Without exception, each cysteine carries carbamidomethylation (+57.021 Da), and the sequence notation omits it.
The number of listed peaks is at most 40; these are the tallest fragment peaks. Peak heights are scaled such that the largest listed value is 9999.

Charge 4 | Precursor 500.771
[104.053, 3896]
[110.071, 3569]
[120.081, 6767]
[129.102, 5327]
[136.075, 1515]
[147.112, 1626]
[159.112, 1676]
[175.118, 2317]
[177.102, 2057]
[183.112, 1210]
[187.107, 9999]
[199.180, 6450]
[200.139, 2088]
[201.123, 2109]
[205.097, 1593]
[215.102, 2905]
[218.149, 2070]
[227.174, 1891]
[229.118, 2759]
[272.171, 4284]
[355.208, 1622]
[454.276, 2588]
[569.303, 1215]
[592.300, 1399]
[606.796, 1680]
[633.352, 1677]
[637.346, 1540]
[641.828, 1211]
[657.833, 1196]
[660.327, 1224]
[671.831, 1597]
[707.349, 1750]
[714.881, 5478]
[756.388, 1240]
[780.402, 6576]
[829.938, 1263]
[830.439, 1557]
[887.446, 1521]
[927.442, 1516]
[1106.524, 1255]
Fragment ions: {"y(1) +K": 147.112, "y(2) +A": 218.149, "y(3) +H": 355.208, "y(4) +V": 454.276, "y(5) +D": 569.303, "y(11)^2": 633.352, "y(12)^2 +Y": 714.881, "y(13)^2 +M": 780.402, "y(14)^2 +V": 829.938, "y(15)^2 +D": 887.446, "b(2) +IL": 227.174, "y(1)-18": 129.102, "y(2)-18": 200.139, "y(2)-17": 201.123, "a(2)": 199.180, "int. DV-28": 187.107, "int. DV": 215.102, "int. LD": 229.118, "M immonium": 104.053, "H immonium": 110.071, "Y immonium": 136.075, "y(14)^2 isotope": 830.439}
Peptide call: ILDVMYSRLPKDDVHAK
How sure: 99%
PTMs: none
Elemental formula: C89H146N24O26S
Backbone bonds with an ion: 10 of 16
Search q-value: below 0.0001
Residues whose order the peaks leave open: S7-D12

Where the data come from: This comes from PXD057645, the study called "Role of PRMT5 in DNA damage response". Species of origin: Homo sapiens. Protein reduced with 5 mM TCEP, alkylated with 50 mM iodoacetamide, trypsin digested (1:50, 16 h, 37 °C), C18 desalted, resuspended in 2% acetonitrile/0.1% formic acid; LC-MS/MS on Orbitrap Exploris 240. Experimental condition: treatment: untreated. The protease here was trypsin. Fragment spectra were generated by HCD and measured on Orbitrap Exploris 240.